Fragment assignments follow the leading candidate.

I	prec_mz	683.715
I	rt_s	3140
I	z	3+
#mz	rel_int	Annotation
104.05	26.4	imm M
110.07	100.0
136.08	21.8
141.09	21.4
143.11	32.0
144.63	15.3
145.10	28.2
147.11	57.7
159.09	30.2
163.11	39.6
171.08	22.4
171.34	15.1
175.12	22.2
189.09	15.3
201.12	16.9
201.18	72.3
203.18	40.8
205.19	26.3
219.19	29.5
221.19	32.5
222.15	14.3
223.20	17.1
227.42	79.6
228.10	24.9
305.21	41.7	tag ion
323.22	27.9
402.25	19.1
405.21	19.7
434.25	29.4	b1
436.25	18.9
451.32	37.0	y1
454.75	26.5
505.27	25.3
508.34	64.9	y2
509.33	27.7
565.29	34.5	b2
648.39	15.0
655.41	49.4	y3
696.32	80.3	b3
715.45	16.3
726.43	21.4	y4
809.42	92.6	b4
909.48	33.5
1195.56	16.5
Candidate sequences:
1. [iTRAQ8plex]-EMMLVTSGAVAFGK[iTRAQ8plex], probability 99%
Modified residues: an iTRAQ 8-plex tag on the N-terminus and an iTRAQ 8-plex tag on K14 | Monoisotopic mass: 2048.1260 Da | Backbone bonds with an ion: 8 of 13 | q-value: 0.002 | Stretches of unproven order: V5-V10

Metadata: Origin (species): Capra hircus. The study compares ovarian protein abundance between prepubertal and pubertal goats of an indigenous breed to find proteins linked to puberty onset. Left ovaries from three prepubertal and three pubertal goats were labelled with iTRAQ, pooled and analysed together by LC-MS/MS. Recorded for this sample: strain: Anhui white goat; material: ovary; itraq mix: prepubertal and pubertal ovaries. The sample was digested using trypsin. Spectra were acquired on Q Exactive HF.